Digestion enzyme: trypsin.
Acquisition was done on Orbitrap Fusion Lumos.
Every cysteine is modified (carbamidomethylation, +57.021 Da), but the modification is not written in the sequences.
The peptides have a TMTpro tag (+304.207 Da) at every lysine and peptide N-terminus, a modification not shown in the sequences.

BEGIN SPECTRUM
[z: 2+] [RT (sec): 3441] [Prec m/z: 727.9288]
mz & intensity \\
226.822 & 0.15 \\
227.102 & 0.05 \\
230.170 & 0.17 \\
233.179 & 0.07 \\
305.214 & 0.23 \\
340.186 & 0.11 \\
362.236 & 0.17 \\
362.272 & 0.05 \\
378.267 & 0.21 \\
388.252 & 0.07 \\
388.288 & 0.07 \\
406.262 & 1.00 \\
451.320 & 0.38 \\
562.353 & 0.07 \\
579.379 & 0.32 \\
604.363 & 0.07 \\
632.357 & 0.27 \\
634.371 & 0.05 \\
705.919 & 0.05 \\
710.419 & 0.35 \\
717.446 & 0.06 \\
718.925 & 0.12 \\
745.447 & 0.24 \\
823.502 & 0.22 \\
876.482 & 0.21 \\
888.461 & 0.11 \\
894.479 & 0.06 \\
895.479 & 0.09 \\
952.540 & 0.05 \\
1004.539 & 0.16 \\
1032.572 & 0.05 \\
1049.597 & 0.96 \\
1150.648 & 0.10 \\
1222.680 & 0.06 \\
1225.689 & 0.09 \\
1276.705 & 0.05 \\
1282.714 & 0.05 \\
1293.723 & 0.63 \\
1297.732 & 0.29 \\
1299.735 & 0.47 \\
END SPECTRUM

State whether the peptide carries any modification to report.
No, none to report.

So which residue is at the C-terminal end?
Lysine (K)

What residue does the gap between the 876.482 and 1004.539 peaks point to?
The residue matching the gap of 128.057 is glutamine (Q), residue mass 128.059.

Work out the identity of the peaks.
451.32: y1 +K
579.38: y2 +Q
710.42: y3 +M
823.50: y4 +L
952.54: y5 +E
1049.60: y6 +P
406.26: b1 +T
632.36: b3 +PE
745.45: b4 +L
876.48: b5 +M
1004.54: b6 +Q
562.35: y2-17
1032.57: y6-17
378.27: a1
604.36: a3
717.45: a4
718.93: precursor-18(2+)
227.10: int(PE)
340.19: int(PEL)
305.21: tag ion

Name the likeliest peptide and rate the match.
1) TPELMQK	almost certain

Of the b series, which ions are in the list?
b1, b3, b4, b5 and b6.

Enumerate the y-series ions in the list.
y1, y2, y3, y4, y5 and y6.

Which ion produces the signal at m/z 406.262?
The annotation at m/z 406.262 is b1, which stands for the first residue (T), charge 1+.

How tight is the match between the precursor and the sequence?
Error -2.0 ppm vs. calculated m/z 727.9303.